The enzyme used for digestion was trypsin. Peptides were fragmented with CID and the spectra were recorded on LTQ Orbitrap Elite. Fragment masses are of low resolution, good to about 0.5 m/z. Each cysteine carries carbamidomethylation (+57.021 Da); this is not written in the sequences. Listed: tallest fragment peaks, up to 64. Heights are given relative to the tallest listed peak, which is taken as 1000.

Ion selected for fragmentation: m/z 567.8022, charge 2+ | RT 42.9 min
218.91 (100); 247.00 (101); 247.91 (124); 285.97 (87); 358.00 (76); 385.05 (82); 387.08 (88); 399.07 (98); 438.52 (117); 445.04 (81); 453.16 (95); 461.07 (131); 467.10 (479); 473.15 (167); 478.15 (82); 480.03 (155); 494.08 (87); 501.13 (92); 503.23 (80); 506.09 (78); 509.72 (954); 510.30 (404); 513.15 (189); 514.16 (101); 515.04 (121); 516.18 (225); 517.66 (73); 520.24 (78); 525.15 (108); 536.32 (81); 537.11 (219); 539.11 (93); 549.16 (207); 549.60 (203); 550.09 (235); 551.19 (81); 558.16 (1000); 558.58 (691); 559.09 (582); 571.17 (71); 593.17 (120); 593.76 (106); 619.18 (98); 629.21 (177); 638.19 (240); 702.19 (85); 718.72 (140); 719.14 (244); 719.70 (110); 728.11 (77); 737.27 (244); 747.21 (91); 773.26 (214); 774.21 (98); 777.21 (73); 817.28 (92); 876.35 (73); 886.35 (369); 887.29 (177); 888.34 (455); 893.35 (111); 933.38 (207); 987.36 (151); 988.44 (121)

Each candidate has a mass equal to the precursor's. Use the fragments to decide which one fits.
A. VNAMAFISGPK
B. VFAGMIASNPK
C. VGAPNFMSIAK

Candidate B: VFAGMIASNPK. Compare the matched b and y ions: 5 for A, 11 for B and 2 for C.

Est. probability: 95%
Peak annotations: 558.58 (parent-H2O^2+); 888.34 (y9); 516.18 (y5); 629.21 (y6); 247.00 (b2); 218.91 (a2); 619.18 (b6); 817.28 (y8); 445.04 (y4); 506.09 (b5); 358.00 (y3); 777.21 (b8)